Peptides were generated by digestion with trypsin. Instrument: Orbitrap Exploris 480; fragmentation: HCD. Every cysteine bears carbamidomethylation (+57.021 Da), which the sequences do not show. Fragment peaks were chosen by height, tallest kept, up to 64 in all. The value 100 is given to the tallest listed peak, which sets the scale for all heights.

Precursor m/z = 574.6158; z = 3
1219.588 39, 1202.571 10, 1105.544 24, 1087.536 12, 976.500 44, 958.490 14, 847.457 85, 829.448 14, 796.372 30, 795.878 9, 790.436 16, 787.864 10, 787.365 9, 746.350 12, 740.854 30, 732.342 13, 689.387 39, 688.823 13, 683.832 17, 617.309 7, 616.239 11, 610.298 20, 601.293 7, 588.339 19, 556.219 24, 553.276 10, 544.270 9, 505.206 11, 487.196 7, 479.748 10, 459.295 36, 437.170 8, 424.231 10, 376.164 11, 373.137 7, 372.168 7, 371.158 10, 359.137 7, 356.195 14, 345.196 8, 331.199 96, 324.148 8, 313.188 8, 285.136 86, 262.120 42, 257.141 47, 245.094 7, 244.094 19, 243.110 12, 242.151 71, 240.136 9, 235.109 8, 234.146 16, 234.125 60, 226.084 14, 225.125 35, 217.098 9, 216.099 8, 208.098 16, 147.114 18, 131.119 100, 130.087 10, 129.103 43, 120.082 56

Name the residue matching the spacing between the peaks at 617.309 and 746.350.
It works out to 129.041, which fits glutamate (E) (residue mass 129.043).

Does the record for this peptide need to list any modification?
The answer is no.

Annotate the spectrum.
147.114 → y1
234.146 → y2
331.199 → y3
459.295 → y4
588.339 → y5
689.387 → y6
345.196 → y6++
790.436 → y7
847.457 → y8
424.231 → y8++
976.500 → y9
1105.544 → y10
553.276 → y10++
1219.588 → y11
610.298 → y11++
683.832 → y12++
740.854 → y13++
242.151 → b2
356.195 → b3
617.309 → b5
746.350 → b6
129.103 → y1-H2O
130.087 → y1-NH3
313.188 → y3-H2O
829.448 → y8-H2O
958.490 → y9-H2O
479.748 → y9-H2O++
1087.536 → y10-H2O
544.270 → y10-H2O++
1202.571 → y11-NH3
601.293 → y11-H2O++
732.342 → y13-NH3++
795.878 → y14-H2O++
796.372 → y14-NH3++
225.125 → b2-NH3
216.099 → int NE-CO
226.084 → int NE-H2O
234.125 → int NF-CO
243.110 → int QN
244.094 → int NE
262.120 → int NF
373.137 → int NEE
376.164 → int NFN
505.206 → int NFNE
120.082 → immonium F

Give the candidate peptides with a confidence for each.
LQNFNEEGTTEKPSK
Conf.: 99%